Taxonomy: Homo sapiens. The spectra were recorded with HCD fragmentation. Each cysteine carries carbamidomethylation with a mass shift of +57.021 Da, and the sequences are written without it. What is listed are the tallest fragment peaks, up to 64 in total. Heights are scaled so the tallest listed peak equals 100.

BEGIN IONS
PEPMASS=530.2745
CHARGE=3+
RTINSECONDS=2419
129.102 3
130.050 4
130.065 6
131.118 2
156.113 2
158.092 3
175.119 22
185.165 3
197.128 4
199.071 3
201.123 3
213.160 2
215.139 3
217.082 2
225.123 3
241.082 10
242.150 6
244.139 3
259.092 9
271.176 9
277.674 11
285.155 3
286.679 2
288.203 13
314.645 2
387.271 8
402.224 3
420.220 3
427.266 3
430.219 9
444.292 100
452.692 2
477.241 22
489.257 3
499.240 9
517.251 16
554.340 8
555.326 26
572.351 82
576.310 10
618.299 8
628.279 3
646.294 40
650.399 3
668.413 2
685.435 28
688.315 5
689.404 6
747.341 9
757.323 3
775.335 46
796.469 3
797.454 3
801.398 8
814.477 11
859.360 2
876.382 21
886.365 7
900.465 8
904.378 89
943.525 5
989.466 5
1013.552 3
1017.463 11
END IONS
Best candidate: RSWSEEELQGVLR, 99%
Chemical formula: C68H109N21O23
Theoretical neutral mass: 1587.8005 Da
Mass error: +0.7 ppm
Matched intensity: 84%
Protein's organism: Homo sapiens
Assigned peaks: y1 = 175.12, y2 = 288.20, y3 = 387.27, y4 = 444.29, y5 = 572.35, y5(2+) = 286.68, y6 = 685.44, y7 = 814.48, y8 = 943.53, b2 = 244.14, b3 = 430.22, b4 = 517.25, b5 = 646.29, b6 = 775.34, b7 = 904.38, b7(2+) = 452.69, b8 = 1017.46, y1-NH3 = 158.09, y2-NH3 = 271.18, y4-NH3 = 427.27, y5-NH3 = 555.33, y6-NH3 = 668.41, y7-H2O = 796.47, y7-NH3 = 797.45, b4-H2O = 499.24, b5-H2O = 628.28, b5-H2O(2+) = 314.65, b6-H2O = 757.32, b7-H2O = 886.37, a3 = 402.22, a4 = 489.26, a5 = 618.30, a6 = 747.34, a7 = 876.38, a8 = 989.47, internal-VL-CO = 185.17, internal-SE-H2O = 199.07, internal-VL = 213.16, internal-SE = 217.08, internal-EE-H2O = 241.08, internal-LQ = 242.15, internal-EE = 259.09, internal-QGV = 285.16